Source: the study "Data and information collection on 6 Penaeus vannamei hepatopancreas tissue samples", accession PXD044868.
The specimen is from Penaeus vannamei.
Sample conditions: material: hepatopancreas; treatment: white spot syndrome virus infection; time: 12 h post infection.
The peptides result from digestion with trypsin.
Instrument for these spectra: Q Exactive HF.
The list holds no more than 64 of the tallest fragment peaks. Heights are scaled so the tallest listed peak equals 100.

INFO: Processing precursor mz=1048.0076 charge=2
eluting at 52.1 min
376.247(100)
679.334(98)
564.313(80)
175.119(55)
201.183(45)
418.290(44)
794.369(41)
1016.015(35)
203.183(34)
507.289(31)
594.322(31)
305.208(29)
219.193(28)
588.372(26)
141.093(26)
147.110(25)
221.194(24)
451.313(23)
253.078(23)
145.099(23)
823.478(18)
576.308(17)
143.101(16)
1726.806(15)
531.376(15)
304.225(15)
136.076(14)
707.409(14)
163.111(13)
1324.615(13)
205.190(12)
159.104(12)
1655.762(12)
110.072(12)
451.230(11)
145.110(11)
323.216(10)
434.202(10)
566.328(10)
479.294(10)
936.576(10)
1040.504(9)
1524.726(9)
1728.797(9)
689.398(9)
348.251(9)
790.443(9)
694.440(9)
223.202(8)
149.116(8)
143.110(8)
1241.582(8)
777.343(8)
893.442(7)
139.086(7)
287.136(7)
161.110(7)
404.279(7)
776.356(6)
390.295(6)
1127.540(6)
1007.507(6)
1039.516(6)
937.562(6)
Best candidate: [+304.2054]-AMSIM[+15.9949]NSFVN[+0.9840]DIFER (prob. 99%)
Modified residues: an iTRAQ 8-plex tag on the N-terminus, oxidation on M5 and deamidation on N10 | Elemental formula: C84[13C]7H143N22[15N]O29S2 | Monoisotopic mass: 2094.0069 Da | Precursor mass error: -3.0 ppm | Intensity explained: 52% | Bond coverage: 13 of 14 | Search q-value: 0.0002 | Observed mass: 2094.001 Da
Peaks accounted for:
376.247(100) [b1]
679.334(98) [y5]
564.313(80) [y4]
175.119(55) [y1]
201.183(45) [none]
418.290(44) [none]
794.369(41) [y6]
1016.015(35) [precursor-64(2+)]
203.183(34) [none]
507.289(31) [b2]
594.322(31) [b3]
305.208(29) [none]
219.193(28) [none]
588.372(26) [none]
141.093(26) [none]
147.110(25) [none]
221.194(24) [none]
451.313(23) [none]
253.078(23) [none]
145.099(23) [none]
823.478(18) [none]
576.308(17) [b3-18]
143.101(16) [none]
1726.806(15) [none]
531.376(15) [none]
304.225(15) [none]
136.076(14) [none]
707.409(14) [b4]
163.111(13) [none]
1324.615(13) [y11-64]
205.190(12) [none]
159.104(12) [none]
1655.762(12) [y14-64]
110.072(12) [none]
451.230(11) [y3]
145.110(11) [none]
323.216(10) [none]
434.202(10) [y3-17]
566.328(10) [a3]
479.294(10) [a2]
936.576(10) [none]
1040.504(9) [y8]
1524.726(9) [y13-64]
1728.797(9) [none]
689.398(9) [b4-18]
348.251(9) [a1]
790.443(9) [b5-64]
694.440(9) [none]
223.202(8) [none]
149.116(8) [none]
143.110(8) [none]
1241.582(8) [y10]
777.343(8) [y6-17]
893.442(7) [y7]
139.086(7) [none]
287.136(7) [y2-17]
161.110(7) [none]
404.279(7) [none]
776.356(6) [y6-18]
390.295(6) [none]
1127.540(6) [y9]
1007.507(6) [none]
1039.516(6) [none]
937.562(6) [none]